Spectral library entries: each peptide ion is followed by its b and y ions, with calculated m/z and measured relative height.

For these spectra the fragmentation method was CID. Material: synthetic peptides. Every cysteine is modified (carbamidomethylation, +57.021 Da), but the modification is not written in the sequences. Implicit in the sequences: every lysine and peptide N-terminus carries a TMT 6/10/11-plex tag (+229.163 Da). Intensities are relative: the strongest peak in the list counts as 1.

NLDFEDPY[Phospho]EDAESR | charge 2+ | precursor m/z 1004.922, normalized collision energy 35
344.213 : 0.020 = b1, 391.194 : 0.010 = y3, 457.297 : 0.030 = b2, 462.231 : 0.090 = y4, 572.324 : 0.230 = b3, 577.258 : 0.030 = y5,
719.393 : 0.040 = b4, 848.435 : 0.120 = b5, 949.330 : 0.040 = y7, 963.462 : 1.000 = b6, 1046.383 : 0.830 = y8, 1161.410 : 0.080 = y9,
1432.587 : 0.020 = b9, 1437.521 : 0.140 = y11, 1547.614 : 0.080 = b10, 1552.547 : 0.020 = y12, 1618.651 : 0.010 = b11, 1665.632 : 0.010 = y13,
1747.694 : 0.030 = b12

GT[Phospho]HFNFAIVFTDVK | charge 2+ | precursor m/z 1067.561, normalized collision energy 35
376.276 : 0.310 = y1, 468.206 : 0.100 = b2, 475.344 : 0.660 = y2, 525.823 : 0.040 = y7^2, 561.342 : 0.060 = y8^2, 590.371 : 0.130 = y3,
599.286 : 0.050 = b8^2, 605.265 : 0.060 = b3, 634.876 : 0.010 = y9^2, 648.821 : 0.060 = b9^2, 691.419 : 0.180 = y4, 691.898 : 0.150 = y10^2,
722.355 : 0.030 = b10^2, 752.333 : 0.080 = b4, 765.432 : 0.050 = y11^2, 772.879 : 0.100 = b11^2, 830.392 : 0.070 = b12^2, 838.487 : 0.540 = y5,
866.376 : 0.130 = b5, 879.926 : 0.400 = b13^2, 924.468 : 0.050 = y13^2, 937.556 : 1.000 = y6, 1013.444 : 0.230 = b6, 1050.640 : 0.980 = y7,
1084.481 : 0.070 = b7, 1121.677 : 0.150 = y8, 1197.566 : 0.240 = b8, 1268.745 : 0.210 = y9, 1296.634 : 0.210 = b9, 1382.788 : 0.140 = y10,
1443.702 : 0.060 = b10, 1529.857 : 0.110 = y11, 1544.750 : 0.040 = b11, 1659.777 : 0.220 = b12, 1666.915 : 0.400 = y12, 1758.845 : 0.090 = b13

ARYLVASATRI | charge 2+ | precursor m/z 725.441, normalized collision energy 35
301.207 : 0.020 = b1, 415.758 : 0.050 = y8^2, 416.766 : 0.020 = b5^2, 452.284 : 0.030 = b6^2, 457.308 : 0.050 = b2, 495.800 : 0.020 = b7^2,
497.290 : 0.440 = y9^2, 531.319 : 0.050 = b8^2, 547.320 : 0.010 = y5, 575.341 : 0.030 = y10^2, 581.843 : 0.080 = b9^2, 618.357 : 0.020 = y6,
620.372 : 0.030 = b3, 659.893 : 1.000 = b10^2, 733.456 : 0.010 = b4, 830.509 : 0.040 = y8, 832.524 : 0.030 = b5, 903.561 : 0.040 = b6,
990.593 : 0.020 = b7, 993.573 : 0.110 = y9, 1061.630 : 0.040 = b8, 1162.678 : 0.050 = b9

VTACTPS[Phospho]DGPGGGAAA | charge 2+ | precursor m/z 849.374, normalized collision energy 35
289.151 : 0.020 = y4, 329.239 : 0.070 = b1, 346.172 : 0.030 = y5, 403.194 : 0.010 = y6, 430.286 : 0.070 = b2, 500.246 : 0.120 = y7,
501.323 : 0.150 = b3, 557.268 : 0.110 = y8, 661.354 : 0.520 = b4, 672.295 : 0.040 = y9, 762.402 : 1.000 = b5, 859.455 : 0.010 = b6,
936.346 : 0.450 = y11, 1037.394 : 0.100 = y12, 1141.480 : 0.120 = b8, 1197.424 : 0.090 = y13, 1198.501 : 0.100 = b9, 1268.461 : 0.030 = y14,
1295.554 : 0.020 = b10, 1352.575 : 0.090 = b11, 1369.509 : 0.060 = y15, 1409.597 : 0.030 = b12, 1537.656 : 0.010 = b14

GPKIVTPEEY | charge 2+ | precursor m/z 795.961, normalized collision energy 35
287.192 : 0.020 = b1, 311.124 : 0.010 = y2, 477.331 : 0.330 = b5^2, 527.855 : 0.350 = b6^2, 537.219 : 0.210 = y4, 638.267 : 0.100 = y5,
640.903 : 0.540 = b8^2, 705.424 : 1.000 = b9^2, 741.502 : 0.050 = b3, 854.586 : 0.120 = b4, 953.655 : 0.280 = b5, 1054.703 : 0.490 = b6,
1304.730 : 0.020 = y9